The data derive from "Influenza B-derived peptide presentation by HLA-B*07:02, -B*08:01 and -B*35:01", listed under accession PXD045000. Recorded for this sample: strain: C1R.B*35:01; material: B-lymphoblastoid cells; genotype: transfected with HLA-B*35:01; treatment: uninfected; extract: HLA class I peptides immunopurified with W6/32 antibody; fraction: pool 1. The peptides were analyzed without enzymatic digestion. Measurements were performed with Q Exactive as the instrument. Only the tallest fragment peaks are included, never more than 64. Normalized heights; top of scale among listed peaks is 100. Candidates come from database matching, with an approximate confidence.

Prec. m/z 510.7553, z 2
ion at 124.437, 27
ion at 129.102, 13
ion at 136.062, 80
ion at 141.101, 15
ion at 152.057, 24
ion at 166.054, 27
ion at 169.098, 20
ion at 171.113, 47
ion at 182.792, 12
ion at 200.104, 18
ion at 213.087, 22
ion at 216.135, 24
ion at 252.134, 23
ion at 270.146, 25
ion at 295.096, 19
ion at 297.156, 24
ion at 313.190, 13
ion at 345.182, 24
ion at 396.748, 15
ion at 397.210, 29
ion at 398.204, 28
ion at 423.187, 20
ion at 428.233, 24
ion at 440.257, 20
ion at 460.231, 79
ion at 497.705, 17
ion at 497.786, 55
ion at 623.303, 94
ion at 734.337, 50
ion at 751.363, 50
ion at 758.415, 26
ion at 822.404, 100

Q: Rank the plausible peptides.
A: TPAQISKEM(+15.99)
ID confidence: secure
Close rivals: none

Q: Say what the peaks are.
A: 166.054 [y1+] | 295.096 [y2+] | 423.187 [y3+] | 623.303 [y5+] | 751.363 [y6+] | 822.404 [y7+] | 460.231 [y8++] | 270.146 [b3+] | 398.204 [b4+] | 428.233 [b8++] | 734.337 [y6-NH3+] | 252.134 [b3-H2O+] | 171.113 [a2+] | 141.101 [PA-CO internal] | 169.098 [PA internal] | 200.104 [AQ internal] | 216.135 [SK internal] | 297.156 [PAQ internal] | 313.190 [AQI internal]

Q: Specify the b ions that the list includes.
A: b3, b4 and b8.

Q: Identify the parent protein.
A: E3 UFM1-protein ligase 1 (UFL1, O94874), residues 58 to 66.

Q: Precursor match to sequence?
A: The error is +0.3 ppm relative to the theoretical m/z of 510.7551.